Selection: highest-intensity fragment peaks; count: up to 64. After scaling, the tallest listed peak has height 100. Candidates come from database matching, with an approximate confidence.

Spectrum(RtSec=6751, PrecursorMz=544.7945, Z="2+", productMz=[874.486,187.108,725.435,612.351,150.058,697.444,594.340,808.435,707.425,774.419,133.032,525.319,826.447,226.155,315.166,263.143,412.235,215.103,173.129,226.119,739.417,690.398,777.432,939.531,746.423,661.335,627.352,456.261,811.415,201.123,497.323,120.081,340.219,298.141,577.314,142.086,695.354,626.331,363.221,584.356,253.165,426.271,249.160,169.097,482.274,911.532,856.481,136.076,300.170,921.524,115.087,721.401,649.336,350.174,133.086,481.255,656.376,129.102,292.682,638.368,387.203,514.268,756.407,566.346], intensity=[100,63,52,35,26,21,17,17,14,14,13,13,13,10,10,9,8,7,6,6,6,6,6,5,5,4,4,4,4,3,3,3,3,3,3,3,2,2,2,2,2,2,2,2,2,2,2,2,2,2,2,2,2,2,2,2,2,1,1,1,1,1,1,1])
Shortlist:
1. DVPKWISIM | very high, 99%
PTMs: none
Chemical formula: C51H81N11O13S
Calculated monoisotopic mass: 1087.5736 Da
Error: +0.8 ppm
Bonds covered: 7 of 8
Observed mass: 1087.574 Da
Residues the ladder does not order: D1-V2
Annotated peaks:
m/z 150.058: y1
m/z 173.129: IS-CO internal
m/z 187.108: a2
m/z 201.123: IS internal
m/z 215.103: b2
m/z 226.155: PK internal
m/z 263.143: y2
m/z 300.170: WI internal
m/z 350.174: y3
m/z 387.203: WIS internal
m/z 412.235: PKW internal
m/z 525.319: PKWI internal
m/z 612.351: PKWIS internal
m/z 626.331: b5
m/z 649.336: y5
m/z 721.401: b6-H2O
m/z 725.435: PKWISI internal
m/z 739.417: b6
m/z 777.432: y6
m/z 808.435: b7-H2O
m/z 826.447: b7
m/z 856.481: y7-H2O
m/z 874.486: y7
m/z 911.532: a8
m/z 921.524: b8-H2O
m/z 939.531: b8

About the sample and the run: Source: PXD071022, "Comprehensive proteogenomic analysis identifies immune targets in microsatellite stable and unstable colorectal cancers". The sample derives from Homo sapiens. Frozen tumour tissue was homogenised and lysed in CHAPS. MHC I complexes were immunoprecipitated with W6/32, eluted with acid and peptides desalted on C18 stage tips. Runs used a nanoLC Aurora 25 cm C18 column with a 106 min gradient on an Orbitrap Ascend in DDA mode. Experimental condition: material: primary tumor tissue (colon); clinical group: colorectal adenocarcinoma; extract: HLA class I peptides (W6/32 immunoprecipitation). Protease digestion: not performed. Spectra were acquired on Orbitrap Ascend.